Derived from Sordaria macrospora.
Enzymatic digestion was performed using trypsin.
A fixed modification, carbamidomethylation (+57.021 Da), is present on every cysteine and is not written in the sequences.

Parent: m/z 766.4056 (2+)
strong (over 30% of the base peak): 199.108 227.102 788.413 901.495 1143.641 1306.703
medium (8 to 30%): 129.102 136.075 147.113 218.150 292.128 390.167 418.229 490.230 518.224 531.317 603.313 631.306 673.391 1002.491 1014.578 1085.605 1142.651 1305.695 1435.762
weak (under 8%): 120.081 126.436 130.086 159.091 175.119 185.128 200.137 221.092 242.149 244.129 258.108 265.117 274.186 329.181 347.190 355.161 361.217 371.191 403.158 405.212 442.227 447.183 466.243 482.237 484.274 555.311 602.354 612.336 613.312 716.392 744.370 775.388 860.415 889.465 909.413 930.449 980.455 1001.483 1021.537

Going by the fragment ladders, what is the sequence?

Precursor m/z 766.4056, charge 2+, neutral mass 1530.797 Da.

y ladder (C-terminus first), start = water + proton (19.018):
y1 147.113: +128.095 = K
y2 218.150: +71.037 = A
y3 347.190: +129.040 = E
y4 418.229: +71.039 = A
y5 531.317: +113.088 = L/I
y6 602.354: +71.037 = A
y7 673.391: +71.037 = A
y8 788.413: +115.022 = D
y9 901.495: +113.082 = L/I
y10 1014.578: +113.083 = L/I
y11 1085.605: +71.027 = A
y13 1305.695: +220.090 = a gap (could be G + Y, in either order)
MH+ exceeds the last y ion by 226.11, corresponding to a gap (could be E + P, in either order)

Reading the b ions from the N-terminus, with a proton (1.007) as the start:
b2 227.102: +226.095 = a gap (could be E + P, in either order)
b3 390.167: +163.065 = Y
b4 447.183: +57.016 = G
b5 518.224: +71.041 = A
b6 631.306: +113.082 = L/I
b? 930.449: +299.143 = an unassigned stretch
b? 1001.483: +71.034 = A

What the steps support is <gap 226.095>YGALLDAALAEAK; they leave the rest open. Any L could be I.

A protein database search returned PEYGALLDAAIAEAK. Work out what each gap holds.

226.095 = PE (calculated 226.095)
Its calculated mass is 1530.793 Da, and the precursor gives 1530.797.

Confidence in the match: 99%
Peak assignments:
129.102  y1-H2O
130.086  y1-NH3
136.075  immonium Y
147.113  y1
185.128  int(AL)
199.108  a2
200.137  y2-H2O
218.150  y2
221.092  int(YG)
227.102  b2
242.149  int(GAL)
258.108  int(DAA)
292.128  int(YGA)
329.181  y3-H2O
347.190  y3
371.191  int(LDAA)
390.167  b3
405.212  int(YGAL)
418.229  y4
447.183  b4
490.230  a5
518.224  b5
531.317  y5
602.354  y6
603.313  a6
631.306  b6
673.391  y7
788.413  y8
901.495  y9
930.449  b9
1001.483  b10
1014.578  y10
1085.605  y11
1142.651  y12
1305.695  y13